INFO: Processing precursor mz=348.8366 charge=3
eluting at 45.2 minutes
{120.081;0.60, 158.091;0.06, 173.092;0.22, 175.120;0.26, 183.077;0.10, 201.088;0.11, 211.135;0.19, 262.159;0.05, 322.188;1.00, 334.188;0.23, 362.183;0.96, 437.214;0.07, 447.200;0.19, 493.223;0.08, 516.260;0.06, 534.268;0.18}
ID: ELHMPDFR (prob. 99%)
Modifications: none | Formula: C46H69N13O13S | Matched intensity: 75% | Backbone bonds with an ion: 4 of 7 | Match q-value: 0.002 | Protein match: Probable phosphoketolase (BAB2_0836, Q2YK44) | Order taken from the database: E1-M4
Marked peaks: 120.081: imm F, 158.091: y1-NH3, 175.120: y1, 322.188: y2, 362.183: b3-H2O, 437.214: y3, 493.223: b4-H2O, 516.260: y4-H2O, 534.268: y4

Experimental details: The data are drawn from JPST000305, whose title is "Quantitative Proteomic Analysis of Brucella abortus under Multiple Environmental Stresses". The sample was prepared from Brucella abortus. The protein sample was treated with trypsin for digestion. Tandem mass spectra were obtained on Q Exactive.